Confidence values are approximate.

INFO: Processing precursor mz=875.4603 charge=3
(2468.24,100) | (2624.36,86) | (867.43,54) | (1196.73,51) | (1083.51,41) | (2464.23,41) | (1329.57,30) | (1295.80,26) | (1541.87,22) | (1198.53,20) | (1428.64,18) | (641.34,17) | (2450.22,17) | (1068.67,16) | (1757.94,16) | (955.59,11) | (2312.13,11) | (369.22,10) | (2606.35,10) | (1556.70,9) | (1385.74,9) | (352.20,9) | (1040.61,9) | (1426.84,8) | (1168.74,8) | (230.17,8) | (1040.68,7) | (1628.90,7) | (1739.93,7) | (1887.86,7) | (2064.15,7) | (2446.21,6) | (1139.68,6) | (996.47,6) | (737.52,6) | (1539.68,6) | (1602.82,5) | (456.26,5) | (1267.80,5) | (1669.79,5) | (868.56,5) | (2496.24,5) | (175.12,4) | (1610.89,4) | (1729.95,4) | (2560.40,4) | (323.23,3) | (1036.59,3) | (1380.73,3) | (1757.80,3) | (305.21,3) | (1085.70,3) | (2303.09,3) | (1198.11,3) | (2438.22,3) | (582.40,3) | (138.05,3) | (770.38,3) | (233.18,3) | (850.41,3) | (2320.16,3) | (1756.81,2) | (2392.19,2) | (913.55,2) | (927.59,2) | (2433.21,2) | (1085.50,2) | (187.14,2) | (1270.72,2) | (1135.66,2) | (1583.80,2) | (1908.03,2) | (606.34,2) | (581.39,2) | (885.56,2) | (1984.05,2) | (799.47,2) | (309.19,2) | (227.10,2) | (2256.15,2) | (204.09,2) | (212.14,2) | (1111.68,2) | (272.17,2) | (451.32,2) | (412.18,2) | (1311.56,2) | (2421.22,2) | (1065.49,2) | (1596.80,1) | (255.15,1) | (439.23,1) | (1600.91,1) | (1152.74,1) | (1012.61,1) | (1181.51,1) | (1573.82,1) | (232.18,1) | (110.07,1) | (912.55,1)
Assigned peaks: y1 +R (175.12), y2 +P (272.17), y3 +P (369.22), y4 +S (456.26), y6 +GQ (641.34), y7 +E (770.38), y8 +P (867.43), y9 +E (996.47), y10 +S (1083.51), y11 +D (1198.53), y12 +M (1329.57), y13 +V (1428.64), y14 +Q (1556.70), y15 +L (1669.79), y16 +S (1756.81), y17 +M (1887.86), b1 +(tmtpro)-K(tmtpro) (737.52), b2 +M (868.56), b3 +S (955.59), b4 +L (1068.67), b5 +Q (1196.73), b6 +V (1295.80), b7 +M (1426.84), b8 +D (1541.87), b9 +S (1628.90), b10 +E (1757.94), b12 +PE (1984.05), b15 +GQS (2256.15), y2-17 (255.15), y3-17 (352.20), y4-17 (439.23), y8-17 (850.41), y10-18 (1065.49), y11-17 (1181.51), y12-18 (1311.56), y14-17 (1539.68), b9-18 (1610.89), b10-18 (1739.93), b17-17 (2433.21), a3 (927.59), a4 (1040.68), a5 (1168.74), a6 (1267.80), a9 (1600.91), a10 (1729.95), precursor (2624.36), int EP (227.10), int PEGQ (412.18), intact tag (305.21), y16 iso1 (1757.80)
Leading candidate: (tmtpro)-K(tmtpro)MSLQVMDSEPEGQSPPR (secure)
Modifications: a TMTpro tag on the N-terminus and a TMTpro tag on K1; Formula: C99[13C]14H188N26[15N]4O36S2; Precursor error: -0.2 ppm; Explained intensity: 65%; Backbone bonds with an ion: 16 of 17; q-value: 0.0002; Protein: Phospholipid phosphatase-related protein type 4 (Plppr4, Q7TMB7)

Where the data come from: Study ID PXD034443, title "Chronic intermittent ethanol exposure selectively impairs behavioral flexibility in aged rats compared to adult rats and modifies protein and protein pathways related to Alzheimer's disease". The sample derives from Rattus norvegicus. Sample details: material: hippocampus; time: young adult (8 weeks old at start); tmt mix: ethanol gavage and water gavage rats; fraction: 7. Protease for the digest: trypsin. The spectra were recorded on Q Exactive HF.